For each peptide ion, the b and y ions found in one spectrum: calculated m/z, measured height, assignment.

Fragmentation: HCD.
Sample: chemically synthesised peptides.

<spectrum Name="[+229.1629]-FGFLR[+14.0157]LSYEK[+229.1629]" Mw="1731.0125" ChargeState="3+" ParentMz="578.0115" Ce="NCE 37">
<mass>755.414 581.328 505.318 376.276 678.879 868.498 668.382 694.413 678.398 432.768 434.260 377.239 519.811</mass>
<I>1000 880 770 710 540 540 530 470 400 250 240 230 130</I>
<annotation>"y4" "b3" "y2" "y1" "b9 2+" "y5" "y3" "b4" "y9 2+" "b5 2+" "b2" "b1" "y6 2+"</annotation>
</spectrum>

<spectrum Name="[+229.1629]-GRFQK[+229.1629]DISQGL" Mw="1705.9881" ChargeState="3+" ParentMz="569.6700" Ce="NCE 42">
<mass>595.856 517.298 132.102 189.123 718.420 695.914 222.150 590.361 652.398 443.293 538.342 759.943 287.192 295.684 317.182 404.214</mass>
<I>1000 965 621 448 310 276 241 207 172 103 103 103 69 69 69 34</I>
<annotation>"b6 2+" "y5" "y1" "y2" "b4" "b8 2+" "b2 2+" "b3" "b7 2+" "b2" "b5 2+" "b9 2+" "b1" "b3 2+" "y3" "y4"</annotation>
</spectrum>

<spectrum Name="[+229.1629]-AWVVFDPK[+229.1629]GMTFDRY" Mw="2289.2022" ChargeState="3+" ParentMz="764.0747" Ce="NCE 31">
<mass>672.353 947.519 338.182 586.355 301.207 685.423 487.287 977.021 701.418 995.508</mass>
<I>1000 288 76 61 45 45 30 30 15 15</I>
<annotation>"y9 2+" "b6" "y2" "b3" "b1" "b4" "b2" "b13 2+" "b8 2+" "y14 2+"</annotation>
</spectrum>

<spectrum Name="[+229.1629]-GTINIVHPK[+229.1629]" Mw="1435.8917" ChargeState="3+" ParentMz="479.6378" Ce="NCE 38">
<mass>473.328 615.366 728.450 376.276 827.519 501.323 388.239 237.168 610.387 305.697 709.456 482.793</mass>
<I>1000 570 320 210 150 110 80 70 70 60 20 10</I>
<annotation>"y2" "b4" "b5" "y1" "b6" "b3" "b2" "y2 2+" "y3" "y3 2+" "y4" "b7 2+"</annotation>
</spectrum>

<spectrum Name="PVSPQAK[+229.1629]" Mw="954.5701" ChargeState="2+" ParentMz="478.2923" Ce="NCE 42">
<mass>447.313 376.276 197.128 672.424 575.371 759.456 336.716 284.160</mass>
<I>1000 650 640 570 450 270 230 190</I>
<annotation>"y2" "y1" "b2" "y4" "y3" "y5" "y4 2+" "b3"</annotation>
</spectrum>

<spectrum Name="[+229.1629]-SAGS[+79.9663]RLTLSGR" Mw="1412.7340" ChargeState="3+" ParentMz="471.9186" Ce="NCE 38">
<mass>445.261 533.304 175.119 432.257 319.172 646.388 388.239 232.140 317.202 401.748 267.156 216.632</mass>
<I>1000 820 640 630 600 490 240 120 110 90 30 20</I>
<annotation>"b3" "y5" "y1" "y4" "y3" "y6" "b2" "y2" "b1" "y7 2+" "y5 2+" "y4 2+"</annotation>
</spectrum>

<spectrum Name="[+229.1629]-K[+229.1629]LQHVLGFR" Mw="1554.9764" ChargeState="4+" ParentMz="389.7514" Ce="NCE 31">
<mass>414.789 492.293 483.318 379.209 350.760 591.361 175.119 322.548 828.571 294.218 532.853 355.571 364.714 700.512 322.187 587.428 728.420</mass>
<I>1000 660 630 320 150 130 100 100 60 50 30 20 20 20 10 10 10</I>
<annotation>"b3 2+" "y4" "b4 2+" "y3" "b2 2+" "y5" "y1" "b4 3+" "b3" "b1 2+" "b5 2+" "b5 3+" "y6 2+" "b2" "y2" "b1" "y6"</annotation>
</spectrum>

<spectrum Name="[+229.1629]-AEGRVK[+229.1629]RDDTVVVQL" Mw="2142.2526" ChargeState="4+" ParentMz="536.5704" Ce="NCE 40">
<mass>595.684 562.661 495.956 132.102 628.707 529.639 457.614 430.250 843.489 671.393 893.023 743.431 419.271 553.003 572.011 260.160 793.954 301.207</mass>
<I>1000 930 390 260 260 210 170 150 90 80 80 60 50 40 40 30 30 20</I>
<annotation>"b12 3+" "b11 3+" "b9 3+" "y1" "b13 3+" "b10 3+" "b8 3+" "b2" "b11 2+" "b14 3+" "b12 2+" "b9 2+" "b7 3+" "y12 3+" "y13 3+" "y2" "b10 2+" "b1"</annotation>
</spectrum>

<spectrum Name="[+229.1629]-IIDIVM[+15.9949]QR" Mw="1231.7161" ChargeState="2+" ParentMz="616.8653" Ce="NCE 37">
<mass>571.365 684.449 343.254 783.518 175.119 456.338 662.365 303.178 890.476 777.392 930.553</mass>
<I>1000 530 430 380 310 160 120 110 70 40 40</I>
<annotation>"b3" "b4" "b1" "b5" "y1" "b2" "y5" "y2" "y7" "y6" "b6"</annotation>
</spectrum>

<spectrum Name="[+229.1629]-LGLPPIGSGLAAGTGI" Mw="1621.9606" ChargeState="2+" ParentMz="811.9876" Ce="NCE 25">
<mass>513.360 820.549 1205.745 418.230 1276.783 1134.708 1110.615 347.193 489.267 290.171 1021.624 189.123 877.571 964.603 1333.804 343.254 610.413 400.276 132.102 659.372 602.351</mass>
<I>1000 310 280 250 210 200 180 150 150 140 130 120 70 70 60 50 40 30 20 20 10</I>
<annotation>"b3" "b6" "b11" "y5" "b12" "b10" "y13" "y4" "y6" "y3" "b9" "y2" "b7" "b8" "b13" "b1" "b4" "b2" "y1" "y8" "y7"</annotation>
</spectrum>

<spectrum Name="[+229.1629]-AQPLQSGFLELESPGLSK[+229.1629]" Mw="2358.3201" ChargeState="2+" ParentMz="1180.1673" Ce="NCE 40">
<mass>429.266 301.207 730.466 376.276 463.308 817.498 639.403 767.461 1058.583 911.515 526.319 576.392 946.541 854.493 633.413 1300.710 1188.667 1542.837</mass>
<I>1000 780 610 350 320 280 210 190 120 100 90 80 80 70 60 60 40 20</I>
<annotation>"b2" "b1" "y5" "y1" "y2" "y6" "b4" "b5" "b8" "b7" "b3" "y3" "y7" "b6" "y4" "b10" "y9" "b12"</annotation>
</spectrum>

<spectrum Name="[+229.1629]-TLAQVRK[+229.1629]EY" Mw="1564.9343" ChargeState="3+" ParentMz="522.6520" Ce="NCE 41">
<mass>515.339 444.302 643.398 668.382 331.218 618.369 742.466 182.081 561.827 449.787 898.567 1122.647 526.309 412.745 923.551</mass>
<I>1000 770 760 500 340 230 220 170 150 130 90 70 40 30 30</I>
<annotation>"b3" "b2" "b4" "y3" "b1" "y8 2+" "b5" "y1" "y7 2+" "b6 2+" "b6" "y7" "y6 2+" "y4 2+" "y5"</annotation>
</spectrum>

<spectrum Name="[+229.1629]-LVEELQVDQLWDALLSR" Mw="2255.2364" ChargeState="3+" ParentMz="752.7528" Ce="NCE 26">
<mass>860.462 941.551 700.408 674.383 813.492 1216.632 973.547 262.151 375.235 1040.619 559.356 1101.605 1283.704 1315.700 488.319 1155.646 1396.788 571.365 175.119 442.323 430.735</mass>
<I>1000 610 560 350 350 260 250 190 180 170 160 140 120 120 110 110 110 100 50 50 40</I>
<annotation>"y7" "b6" "b4" "y6" "b5" "y10" "y8" "y2" "y3" "b7" "y5" "y9" "b9" "y11" "y4" "b8" "b10" "b3" "y1" "b2" "y7 2+"</annotation>
</spectrum>

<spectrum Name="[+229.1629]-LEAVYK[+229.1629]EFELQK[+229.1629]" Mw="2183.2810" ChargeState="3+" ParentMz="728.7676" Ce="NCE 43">
<mass>472.297 543.334 376.276 343.254 642.402 504.334 617.418 805.466 646.387 893.529 784.442 746.461 581.865 1022.572 719.921 771.950 690.419 821.484 921.524 840.984 857.003 905.014 1291.766</mass>
<I>1000 930 770 720 600 440 410 220 200 180 170 160 130 130 70 70 60 60 40 30 30 30 20</I>
<annotation>"b2" "b3" "y1" "b1" "b4" "y2" "y3" "b5" "b7 2+" "y5" "b9 2+" "y4" "b6 2+" "y6" "b8 2+" "y8 2+" "y7 2+" "y9 2+" "y11 2+" "b10 2+" "y10 2+" "b11 2+" "b7"</annotation>
</spectrum>